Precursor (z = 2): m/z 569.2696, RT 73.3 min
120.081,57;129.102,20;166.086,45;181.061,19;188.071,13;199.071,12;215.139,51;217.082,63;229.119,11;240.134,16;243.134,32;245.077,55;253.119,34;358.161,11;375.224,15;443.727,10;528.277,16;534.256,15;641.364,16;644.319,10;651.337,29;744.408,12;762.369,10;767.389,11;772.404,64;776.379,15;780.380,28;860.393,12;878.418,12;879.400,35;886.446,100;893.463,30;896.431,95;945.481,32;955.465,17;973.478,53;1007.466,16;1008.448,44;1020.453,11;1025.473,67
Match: DELEFEKEV
How sure: 0.99
Next best: none
Formula: C50H76N10O20
Precursor error: +0.8 ppm
Intensity explained: 28%
Neutral mass: 1136.525 Da
Order taken from the database: D1-E2, F5-E6, K7-E8
Ions assigned: 120.081 imm(F), 217.082 a2, 229.119 y2-18, 245.077 b2, 358.161 b3, 375.224 y3, 534.256 int EFEK, 651.337 y5, 762.369 y6-18, 780.380 y6, 893.463 y7, 1020.453 b8
Probable co-eluting peptide: IEERIMNSF (2+, m/z 569.78): 166.086 y1, 243.134 b2, 253.119 y2, 528.277 b4, 641.364 b5, 767.389 y6, 772.404 b6, 886.446 b7, 896.431 y7, 973.478 b8, 1025.473 y8

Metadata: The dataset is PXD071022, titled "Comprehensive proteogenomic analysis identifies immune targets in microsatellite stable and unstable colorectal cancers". The sample material stems from Homo sapiens. Experimental condition: material: primary tumor tissue (large intestine); clinical group: colorectal adenocarcinoma; extract: HLA class I peptides (W6/32 immunoprecipitation). These are peptides measured without any protease digest. Measured on Orbitrap Ascend.